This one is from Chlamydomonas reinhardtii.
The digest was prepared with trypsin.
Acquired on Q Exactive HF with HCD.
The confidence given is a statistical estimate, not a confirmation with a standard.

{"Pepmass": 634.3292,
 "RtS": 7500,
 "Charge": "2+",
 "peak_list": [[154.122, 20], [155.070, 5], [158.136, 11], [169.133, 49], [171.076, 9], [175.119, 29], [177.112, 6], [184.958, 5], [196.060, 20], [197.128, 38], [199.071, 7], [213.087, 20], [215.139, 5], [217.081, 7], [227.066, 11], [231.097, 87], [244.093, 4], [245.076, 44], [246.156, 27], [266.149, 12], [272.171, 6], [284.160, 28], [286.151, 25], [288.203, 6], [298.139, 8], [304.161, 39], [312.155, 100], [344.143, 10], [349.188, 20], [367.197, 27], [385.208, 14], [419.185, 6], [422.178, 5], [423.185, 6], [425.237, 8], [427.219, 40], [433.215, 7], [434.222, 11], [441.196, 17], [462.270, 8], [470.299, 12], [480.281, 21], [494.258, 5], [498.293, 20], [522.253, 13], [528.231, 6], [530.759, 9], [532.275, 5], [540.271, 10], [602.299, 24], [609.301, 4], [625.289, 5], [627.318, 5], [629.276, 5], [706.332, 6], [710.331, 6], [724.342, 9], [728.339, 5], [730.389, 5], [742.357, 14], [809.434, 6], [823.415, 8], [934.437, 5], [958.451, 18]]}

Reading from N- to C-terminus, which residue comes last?
It is proline (P).

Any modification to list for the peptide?
Nope.

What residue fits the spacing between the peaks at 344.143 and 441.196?
Observed difference: 97.053. Matching residue: proline (P). Residue mass: 97.053.

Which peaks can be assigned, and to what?
| m/z | ion |
|---|---|
| 231.097 | y2 +DP |
| 427.219 | y4 +PV |
| 245.076 | b2 +ED |
| 344.143 | b3 +V |
| 441.196 | b4 +P |
| 540.271 | b5 +V |
| 728.339 | b7 +ST |
| 213.087 | y2-H2O |
| 312.155 | y3-H2O |
| 809.434 | y8-H2O |
| 227.066 | b2-H2O |
| 423.185 | b4-H2O |
| 522.253 | b5-H2O |
| 710.331 | b7-H2O |
| 823.415 | b8-H2O |
| 217.081 | a2 |
| 266.149 | internal-PVS-H2O |
| 284.160 | internal-PVS |
| 385.208 | internal-PVST |
| 425.237 | internal-LPVD |
| 498.293 | internal-PVSTL |

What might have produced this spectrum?
EDVPVSTLPVDP (99%)